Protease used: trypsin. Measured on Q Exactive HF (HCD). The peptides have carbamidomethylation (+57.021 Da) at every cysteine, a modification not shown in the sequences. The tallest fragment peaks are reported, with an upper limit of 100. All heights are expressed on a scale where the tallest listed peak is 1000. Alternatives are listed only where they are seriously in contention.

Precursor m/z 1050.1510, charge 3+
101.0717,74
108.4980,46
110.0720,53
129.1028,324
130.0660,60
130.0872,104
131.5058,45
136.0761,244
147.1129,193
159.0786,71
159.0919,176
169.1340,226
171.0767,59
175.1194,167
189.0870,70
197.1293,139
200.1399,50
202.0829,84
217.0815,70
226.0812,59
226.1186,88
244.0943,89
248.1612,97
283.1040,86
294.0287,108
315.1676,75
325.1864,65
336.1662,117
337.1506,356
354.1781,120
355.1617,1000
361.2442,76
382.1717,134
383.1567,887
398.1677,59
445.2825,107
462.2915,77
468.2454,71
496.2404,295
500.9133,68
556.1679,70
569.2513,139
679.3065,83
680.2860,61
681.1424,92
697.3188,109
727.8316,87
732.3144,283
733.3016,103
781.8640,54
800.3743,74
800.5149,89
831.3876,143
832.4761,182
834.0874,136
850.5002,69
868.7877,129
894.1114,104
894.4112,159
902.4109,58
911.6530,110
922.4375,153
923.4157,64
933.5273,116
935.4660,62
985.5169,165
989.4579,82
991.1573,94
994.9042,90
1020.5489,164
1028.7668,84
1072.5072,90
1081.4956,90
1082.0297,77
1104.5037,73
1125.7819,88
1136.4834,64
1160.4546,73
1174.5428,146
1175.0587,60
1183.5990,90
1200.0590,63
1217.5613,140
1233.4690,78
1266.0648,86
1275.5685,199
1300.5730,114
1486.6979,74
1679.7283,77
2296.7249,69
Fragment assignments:
- y1, 175.1194
- y4, 569.2513
- y5, 732.3144
- y6, 831.3876
- y7, 902.4109
- y8, 989.4579
- y19²⁺, 1136.4834
- y22²⁺, 1266.0648
- b12, 1300.5730
- b23-H2O²⁺, 1200.0590
- immonium Y, 136.0761
Interpretation: TVDKSSSTAYMELNSLTSEDSAVYYCAR
Probability: 90%
Modifications: only the fixed ones
Formula: C132H206N34O51S2
Monoisotopic mass: 3147.4013 Da
Error: +9.5 ppm
Backbone bonds with an ion: 9 of 27
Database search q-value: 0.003
Observed mass: 3147.431 Da
Peptide ends: one end was not made by the enzyme
Order not shown by the fragments: T1-S6, S7-A9, Y10-E12, L13-D20, Y25-A27